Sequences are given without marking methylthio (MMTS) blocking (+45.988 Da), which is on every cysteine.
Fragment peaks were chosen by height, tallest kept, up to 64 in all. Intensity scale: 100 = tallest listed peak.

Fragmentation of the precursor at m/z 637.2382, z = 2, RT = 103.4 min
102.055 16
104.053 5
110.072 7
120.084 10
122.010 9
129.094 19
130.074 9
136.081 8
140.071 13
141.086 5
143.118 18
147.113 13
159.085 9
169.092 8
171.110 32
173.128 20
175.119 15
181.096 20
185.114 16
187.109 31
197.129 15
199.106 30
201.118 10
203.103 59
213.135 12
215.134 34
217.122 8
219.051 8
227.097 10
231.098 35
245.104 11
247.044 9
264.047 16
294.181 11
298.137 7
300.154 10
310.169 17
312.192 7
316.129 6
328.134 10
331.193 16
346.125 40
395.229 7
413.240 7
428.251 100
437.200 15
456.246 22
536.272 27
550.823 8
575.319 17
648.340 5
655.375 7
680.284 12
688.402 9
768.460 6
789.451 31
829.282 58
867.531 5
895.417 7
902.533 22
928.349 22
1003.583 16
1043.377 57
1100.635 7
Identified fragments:
- 175.119: y(1)
- 437.200: y(3)
- 680.284: y(5)
- 829.282: y(6)
- 928.349: y(7)
- 1043.377: y(8)
- 231.098: b(2)
- 346.125: b(3)
- 203.103: a(2)
- 102.055: E immonium
Peptide call: TEDVCQDCIR
Certainty: 99%
Mods: only the fixed ones
Theoretical neutral mass: 1272.4607 Da
Bonds covered: 6 of 9
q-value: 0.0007
Specificity: one end was not made by the enzyme

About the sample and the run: Sample from Gallus gallus. Experimental condition: strain: specific-pathogen-free White Leghorn; material: spleen; time: 4 days post-infection. Digestion was done with trypsin. MS instrument: Q Exactive.